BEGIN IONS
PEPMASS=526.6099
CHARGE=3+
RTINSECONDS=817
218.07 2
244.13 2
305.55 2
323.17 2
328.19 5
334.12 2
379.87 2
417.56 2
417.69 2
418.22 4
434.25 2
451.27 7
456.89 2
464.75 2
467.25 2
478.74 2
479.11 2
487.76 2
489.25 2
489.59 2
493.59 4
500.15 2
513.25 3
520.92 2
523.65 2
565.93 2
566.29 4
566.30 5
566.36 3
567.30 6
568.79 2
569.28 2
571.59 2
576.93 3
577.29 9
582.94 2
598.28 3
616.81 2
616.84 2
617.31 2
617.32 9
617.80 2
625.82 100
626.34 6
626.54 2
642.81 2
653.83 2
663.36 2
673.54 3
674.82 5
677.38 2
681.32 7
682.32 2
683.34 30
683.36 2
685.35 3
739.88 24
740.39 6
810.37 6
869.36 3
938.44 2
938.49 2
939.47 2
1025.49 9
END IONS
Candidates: {"VLDPKSKEDDRYL": 0.99}
PTMs: none | Molecular formula: C69H112N18O24 | Calculated monoisotopic mass: 1576.8097 Da | Intensity explained: 66% | Source protein: Osteopontin (Spp1, P10923) | Species: Mus musculus
Ions assigned: 328.19 = b3, 451.27 = y3, 493.59 = y12+++, 513.25 = y8++, 566.29 = y4, 577.29 = y9++, 616.81 = y10-H2O++, 617.31 = y10-NH3++, 617.80 = y10-NH3++ iso1, 625.82 = y10++, 674.82 = y11-NH3++, 681.32 = y5, 683.34 = y11++, 685.35 = int(PKSKED), 739.88 = y12++, 810.37 = y6, 938.44 = y7, 1025.49 = y8

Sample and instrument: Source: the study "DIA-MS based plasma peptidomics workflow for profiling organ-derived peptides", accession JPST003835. Derived from Mus musculus. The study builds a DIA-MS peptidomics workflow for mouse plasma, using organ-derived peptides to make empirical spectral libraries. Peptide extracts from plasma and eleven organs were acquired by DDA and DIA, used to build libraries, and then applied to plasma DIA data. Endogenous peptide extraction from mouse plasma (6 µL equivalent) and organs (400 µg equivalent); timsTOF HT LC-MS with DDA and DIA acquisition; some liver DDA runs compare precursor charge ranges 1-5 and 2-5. Sample details: material: plasma; extract: endogenous peptide extract. No protease was used to prepare these peptides. Instrument = timsTOF HT.